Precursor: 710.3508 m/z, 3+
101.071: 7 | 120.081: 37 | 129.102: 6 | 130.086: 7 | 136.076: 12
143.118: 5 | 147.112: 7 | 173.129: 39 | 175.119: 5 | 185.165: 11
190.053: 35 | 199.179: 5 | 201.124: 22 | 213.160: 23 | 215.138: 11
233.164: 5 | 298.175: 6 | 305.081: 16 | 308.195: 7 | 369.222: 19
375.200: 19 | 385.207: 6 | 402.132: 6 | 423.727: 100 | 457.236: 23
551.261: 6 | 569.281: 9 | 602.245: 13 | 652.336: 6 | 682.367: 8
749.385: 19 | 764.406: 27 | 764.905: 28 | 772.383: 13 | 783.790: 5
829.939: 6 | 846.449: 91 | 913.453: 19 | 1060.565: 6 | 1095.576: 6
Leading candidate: [Acetyl]-M[Oxidation]DPLSPPLC[Carbamidomethyl]TLPPGPEPPR
Reliability: 99%
PTMs: acetylation on the N-terminus, oxidation on M1 and carbamidomethylation on C9
Calculated mass: 2128.0333 Da
Explained intensity: 68%
From protein: Protein PAXX (PAXX, Q9BUH6)
Taxon: Homo sapiens
Observed mass: 2128.031 Da
Order not fixed by the main ion series: L4-S5, P6-C9, T10-L11, G14-E16
Fragment matches: internal-LS-CO 173.129, y1 175.119, b1 190.053, internal-LS 201.124, internal-TL 215.138, internal-PLS 298.175, b2 305.081, internal-PPL 308.195, y3 369.222, y7²⁺ 375.200, b3 402.132, y8²⁺ 423.727, b5 602.245, y6 652.336, y7 749.385, y14²⁺ 764.406, y14²⁺ isotope 764.905, y8 846.449, y10 1060.565

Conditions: The material is from Homo sapiens. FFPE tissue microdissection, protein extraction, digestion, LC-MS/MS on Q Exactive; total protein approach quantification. Enzymatic digestion was performed using trypsin. Fragmentation method: HCD.